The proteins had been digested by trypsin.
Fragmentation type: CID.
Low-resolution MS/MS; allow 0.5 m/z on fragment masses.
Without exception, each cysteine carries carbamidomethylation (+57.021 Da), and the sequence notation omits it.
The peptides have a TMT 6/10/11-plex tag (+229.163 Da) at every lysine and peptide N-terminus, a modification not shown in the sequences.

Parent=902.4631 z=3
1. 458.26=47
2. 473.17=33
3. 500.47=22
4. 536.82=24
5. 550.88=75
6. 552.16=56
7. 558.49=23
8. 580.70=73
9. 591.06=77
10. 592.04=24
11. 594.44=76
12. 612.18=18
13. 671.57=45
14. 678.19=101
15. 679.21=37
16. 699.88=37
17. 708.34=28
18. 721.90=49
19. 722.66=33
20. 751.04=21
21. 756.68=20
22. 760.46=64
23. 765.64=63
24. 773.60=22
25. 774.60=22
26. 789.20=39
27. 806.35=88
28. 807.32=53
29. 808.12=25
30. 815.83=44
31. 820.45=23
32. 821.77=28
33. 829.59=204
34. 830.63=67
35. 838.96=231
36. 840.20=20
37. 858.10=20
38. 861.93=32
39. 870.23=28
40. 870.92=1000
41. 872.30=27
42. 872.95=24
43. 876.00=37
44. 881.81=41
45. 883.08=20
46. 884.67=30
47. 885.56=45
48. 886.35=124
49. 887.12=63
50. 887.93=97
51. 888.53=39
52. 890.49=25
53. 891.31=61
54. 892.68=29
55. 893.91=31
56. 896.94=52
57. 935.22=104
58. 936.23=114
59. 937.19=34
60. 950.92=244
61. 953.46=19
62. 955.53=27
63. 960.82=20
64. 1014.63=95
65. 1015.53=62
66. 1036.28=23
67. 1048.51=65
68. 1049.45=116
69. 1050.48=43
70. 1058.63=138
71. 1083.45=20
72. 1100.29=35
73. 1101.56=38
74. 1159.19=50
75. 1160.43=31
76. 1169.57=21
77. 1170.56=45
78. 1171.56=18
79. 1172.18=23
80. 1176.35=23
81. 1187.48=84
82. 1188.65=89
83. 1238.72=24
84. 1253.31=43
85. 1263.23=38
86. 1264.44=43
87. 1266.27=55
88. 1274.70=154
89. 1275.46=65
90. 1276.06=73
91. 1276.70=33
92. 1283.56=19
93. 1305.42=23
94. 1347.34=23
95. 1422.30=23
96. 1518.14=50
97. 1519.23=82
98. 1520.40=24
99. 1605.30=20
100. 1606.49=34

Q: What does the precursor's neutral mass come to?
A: That works out to 2704.367 Da: (m/z − 1.00728) × 3.

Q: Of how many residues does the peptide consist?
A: The peptide is 23 residues long.

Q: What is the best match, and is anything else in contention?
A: TARPFGIQSPGTSQIEQSPMMGR
Confidence in the match: 99%

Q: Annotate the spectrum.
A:
950.92	b16^2
829.59	b14^2
886.35	b15^2
1049.45	b18-NH3^2 or b18-H2O^2
935.22	y8
678.19	y6
1014.63	b17^2
806.35	y7
1187.48	b9
591.06	y5
1048.51	y9
807.32	y7 M+1
721.90	b12^2
1170.56	b9-NH3
679.21	y6 M+1
592.04	y5 M+1
1176.35	y10
1169.57	b9-H2O
1171.56	b9-NH3 M+1